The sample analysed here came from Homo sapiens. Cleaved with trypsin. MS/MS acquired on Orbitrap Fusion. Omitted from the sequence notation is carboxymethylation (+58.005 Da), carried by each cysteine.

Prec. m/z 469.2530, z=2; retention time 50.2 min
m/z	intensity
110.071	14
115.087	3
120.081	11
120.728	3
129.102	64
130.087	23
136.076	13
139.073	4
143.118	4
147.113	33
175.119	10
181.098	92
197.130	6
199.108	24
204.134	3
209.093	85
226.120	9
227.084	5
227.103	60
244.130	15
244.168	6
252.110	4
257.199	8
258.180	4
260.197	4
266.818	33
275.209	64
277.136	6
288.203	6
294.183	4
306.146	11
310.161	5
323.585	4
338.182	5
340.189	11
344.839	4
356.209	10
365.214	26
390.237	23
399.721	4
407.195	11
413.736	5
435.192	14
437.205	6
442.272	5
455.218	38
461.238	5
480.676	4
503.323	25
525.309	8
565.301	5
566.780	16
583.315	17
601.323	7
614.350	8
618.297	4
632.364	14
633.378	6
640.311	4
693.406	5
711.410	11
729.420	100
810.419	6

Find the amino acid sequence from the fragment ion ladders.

Precursor: m/z 469.2530; charge: 2+; neutral mass: 936.491 Da.

With water plus a proton (19.018) as the starting point, the y ladder from the C-terminus reads:
y1 147.113: +128.095 = K
y2 275.209: +128.096 = K
y3 390.237: +115.028 = D
y4 503.323: +113.086 = L/I
y5 632.364: +129.041 = E
y6 729.420: +97.056 = P
Beyond the last y ion, up to the whole peptide (MH+): 208.08 = tentatively A + H, order unknown

The b-ion series, read from the N-terminus, with a start of 1.007 (one proton):
b2 209.093: +208.086 = tentatively A + H, order unknown
b3 306.146: +97.053 = P
b4 435.192: +129.046 = E

The steps fix [gap 208.086]PELDKK, where a mass stands for residues that they leave open. L = Leu or Ile.

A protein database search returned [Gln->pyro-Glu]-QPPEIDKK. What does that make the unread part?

- [Gln->pyro-Glu]-QP: calculated 208.085, observed 208.086
The peptide's calculated mass is 936.492 Da.

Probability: 99%
Fragment assignments:
729.420: y6
181.098: a2
209.093: b2
129.102: y1-H2O
275.209: y2
227.103: int(PE)
455.218: int(PEID)
147.113: y1
365.214: y6²⁺
503.323: y4
199.108: int(PE-CO)
390.237: y3
130.087: y1-NH3
583.315: int(PEIDK)
244.130: int(DK)
632.364: y5
435.192: b4
711.410: y6-H2O
340.189: int(PEI)
306.146: b3
407.195: a4
356.209: y6-H2O²⁺
614.350: y5-H2O
257.199: y2-H2O
413.736: y7²⁺
258.180: y2-NH3